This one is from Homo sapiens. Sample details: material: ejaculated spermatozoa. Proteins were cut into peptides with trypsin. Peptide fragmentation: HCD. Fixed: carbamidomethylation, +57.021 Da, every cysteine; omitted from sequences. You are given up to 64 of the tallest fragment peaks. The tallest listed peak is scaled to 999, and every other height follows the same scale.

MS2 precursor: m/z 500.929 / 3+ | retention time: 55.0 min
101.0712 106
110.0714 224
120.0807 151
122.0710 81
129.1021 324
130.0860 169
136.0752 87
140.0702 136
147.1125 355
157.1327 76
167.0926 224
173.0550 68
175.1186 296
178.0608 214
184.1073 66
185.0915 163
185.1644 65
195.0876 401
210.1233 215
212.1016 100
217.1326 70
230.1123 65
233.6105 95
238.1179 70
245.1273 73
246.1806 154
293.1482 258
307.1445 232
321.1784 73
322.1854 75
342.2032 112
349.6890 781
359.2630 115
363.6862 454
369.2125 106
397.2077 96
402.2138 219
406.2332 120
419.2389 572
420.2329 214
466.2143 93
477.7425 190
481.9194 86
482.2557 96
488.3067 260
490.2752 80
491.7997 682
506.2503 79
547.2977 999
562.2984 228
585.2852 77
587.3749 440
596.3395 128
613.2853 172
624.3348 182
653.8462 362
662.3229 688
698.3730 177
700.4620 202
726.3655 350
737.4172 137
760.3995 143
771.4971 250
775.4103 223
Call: GHDRFLLDGAPFR (confidence 99%)
Modifications: none; Chemical formula: C68H101N21O18; Theoretical neutral mass: 1499.7633 Da; Matched intensity: 54%; Protein's organism: Homo sapiens; Observed mass: 1499.765 Da; Residues whose order the peaks leave open: none
Annotation:
* 547.2977 = y5
* 662.3229 = y6
* 419.2389 = y3
* 363.6862 = b6^2
* 195.0876 = b2
* 653.8462 = y11^2
* 726.3655 = b6
* 175.1186 = y1
* 307.1445 = b5^2
* 110.0714 = imm. H
* 167.0926 = a2
* 775.4103 = y7
* 402.2138 = y3-NH3
* 210.1233 = y3^2
* 420.2329 = b7^2
* 477.7425 = b8^2
* 698.3730 = a6
* 613.2853 = b5
* 120.0807 = imm. F
* 596.3395 = y10^2
* 342.2032 = LLD internal
* 482.2557 = y12^3+i
* 233.6105 = b4^2
* 466.2143 = b4
* 481.9194 = y12^3
* 490.2752 = y4
* 506.2503 = b9^2
* 585.2852 = a5
* 322.1854 = y2
* 245.1273 = PF internal
* 217.1326 = PF-CO internal
* 173.0550 = DG internal